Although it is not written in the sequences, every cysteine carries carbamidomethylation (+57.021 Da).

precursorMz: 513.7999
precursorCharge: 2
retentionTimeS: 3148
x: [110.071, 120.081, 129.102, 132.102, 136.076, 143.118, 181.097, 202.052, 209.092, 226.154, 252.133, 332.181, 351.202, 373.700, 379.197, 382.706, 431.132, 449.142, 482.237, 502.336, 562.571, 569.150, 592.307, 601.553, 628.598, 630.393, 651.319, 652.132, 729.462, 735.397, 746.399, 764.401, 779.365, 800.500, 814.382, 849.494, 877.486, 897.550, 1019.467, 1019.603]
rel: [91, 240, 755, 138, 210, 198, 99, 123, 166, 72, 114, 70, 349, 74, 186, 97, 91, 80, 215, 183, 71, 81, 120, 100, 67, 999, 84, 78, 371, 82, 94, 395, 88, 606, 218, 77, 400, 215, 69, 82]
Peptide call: EPAVQRTLL, 0.99
Modifications: none | Formula: C45H79N13O14 | Calculated monoisotopic mass: 1025.5869 Da | Explained intensity: 49% | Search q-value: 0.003 | Organism: Homo sapiens | Residues whose order the peaks leave open: R6-L8
Ion assignments:
  132.102 y1
  209.092 b2-H2O
  332.181 b6-H2O²⁺
  379.197 b4-H2O
  382.706 b7-H2O²⁺
  502.336 y4
  630.393 y5
  729.462 y6
  764.401 b7-H2O
  800.500 y7
  877.486 b8-H2O
  897.550 y8

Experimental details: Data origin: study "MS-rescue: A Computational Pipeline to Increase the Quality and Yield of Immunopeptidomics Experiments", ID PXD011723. Taxon: Homo sapiens. Immunopeptidomics of the Jurkat T-cell leukemia line, in which HLA class I peptides were isolated after cell lysis with different detergents at concentrations above or below their critical micelle concentration. The data serve to test a computational pipeline that refines peptide-spectrum assignment using the HLA allele binding specificities of the cell line. Sample details: strain: Jurkat; material: cells; health: T-cell acute lymphoblastic leukemia; treatment: lysis with Triton X-100; dose: 0.113% (w/v); detergent concentration: high relative to critical micelle concentration; extract: HLA class I immunoprecipitation (W6/32); fraction: pooled even fractions. Prep note: protease digestion skipped. Mass spectrometer used: Orbitrap Fusion Lumos.